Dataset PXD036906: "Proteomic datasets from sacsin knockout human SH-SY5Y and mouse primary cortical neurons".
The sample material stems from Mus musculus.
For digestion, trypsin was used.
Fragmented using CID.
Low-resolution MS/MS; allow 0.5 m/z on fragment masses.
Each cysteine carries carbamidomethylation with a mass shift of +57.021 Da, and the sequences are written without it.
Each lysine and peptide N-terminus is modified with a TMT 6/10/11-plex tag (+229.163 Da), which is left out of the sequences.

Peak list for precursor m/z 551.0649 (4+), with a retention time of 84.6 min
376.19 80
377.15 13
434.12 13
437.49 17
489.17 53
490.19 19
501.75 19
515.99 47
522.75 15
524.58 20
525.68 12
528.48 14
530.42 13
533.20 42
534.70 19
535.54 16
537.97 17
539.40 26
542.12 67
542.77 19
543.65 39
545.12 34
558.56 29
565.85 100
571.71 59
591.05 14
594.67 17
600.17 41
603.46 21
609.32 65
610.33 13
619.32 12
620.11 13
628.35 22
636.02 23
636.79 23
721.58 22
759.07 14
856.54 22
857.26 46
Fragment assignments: 376.19 is y1+ +K; 489.17 is y2+ +L; 543.65 is y7++; 600.17 is y8++ +I; 628.35 is b4+; 501.75 is b7++ +MDQ; 558.56 is b8++ +I; 636.79 is b9++ +R; 857.26 is b13++; 377.15 is y1+ isotope; 490.19 is y2+ isotope
Proposed sequence: SPLTMDQIRPNTELK
Estimated confidence: confident
Modifications: only the fixed ones
Molecular formula: C90[13C]8H167N23[15N]2O29S
Explained intensity: 33%
Backbone bonds with an ion: 6 of 14
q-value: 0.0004
Protein: Ubiquitin conjugation factor E4 A (Ube4a, E9Q735)
Neutral mass: 2200.230 Da
Stretches of unproven order: S1-T4, M5-Q7, P10-E13